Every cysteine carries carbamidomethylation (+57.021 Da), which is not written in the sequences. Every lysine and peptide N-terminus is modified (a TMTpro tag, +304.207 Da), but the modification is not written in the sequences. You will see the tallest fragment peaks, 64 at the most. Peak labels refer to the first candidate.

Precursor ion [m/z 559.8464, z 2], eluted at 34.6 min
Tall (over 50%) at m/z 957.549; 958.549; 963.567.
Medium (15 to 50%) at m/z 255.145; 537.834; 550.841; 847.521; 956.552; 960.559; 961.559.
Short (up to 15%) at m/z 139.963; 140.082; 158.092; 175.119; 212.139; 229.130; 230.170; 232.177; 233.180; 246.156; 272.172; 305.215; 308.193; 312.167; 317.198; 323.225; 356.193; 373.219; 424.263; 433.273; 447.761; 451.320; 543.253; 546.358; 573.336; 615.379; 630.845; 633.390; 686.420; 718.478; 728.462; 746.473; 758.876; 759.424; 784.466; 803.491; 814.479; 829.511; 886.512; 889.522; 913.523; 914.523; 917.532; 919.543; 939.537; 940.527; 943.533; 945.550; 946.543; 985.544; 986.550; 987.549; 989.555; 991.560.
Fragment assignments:
- 175.119: y1
- 272.172: y2
- 373.219: y3
- 573.336: y5
- 686.420: y6
- 433.273: b1
- 546.358: b2
- 633.390: b3
- 746.473: b4
- 847.521: b5
- 158.092: y1-NH3
- 255.145: y2-NH3
- 356.193: y3-NH3
- 615.379: b3-H2O
- 728.462: b4-H2O
- 829.511: b5-H2O
- 718.478: a4
- 550.841: parent-H2O++
- 305.215: cleaved tag
Peptide matches:
#1 QLSLTPR	99%
Modifications: only the fixed ones | Formula: C43[13C]7H88N12[15N]2O14 | Calculated mass: 1117.6780 Da | Precursor mass error: +0.2 ppm | Intensity explained: 28% | Cleavages seen: 6 of 6 | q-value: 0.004 | Stretches of unproven order: none

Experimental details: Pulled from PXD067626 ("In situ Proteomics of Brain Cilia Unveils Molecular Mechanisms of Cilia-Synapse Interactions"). Sample: Mus musculus. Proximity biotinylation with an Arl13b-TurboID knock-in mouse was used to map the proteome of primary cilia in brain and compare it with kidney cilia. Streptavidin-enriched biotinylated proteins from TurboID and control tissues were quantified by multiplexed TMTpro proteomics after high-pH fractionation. Experimental condition: extract: streptavidin-enriched biotinylated proteins; fraction: fraction 9. Protein digestion was performed with trypsin. Peptide fragmentation: HCD.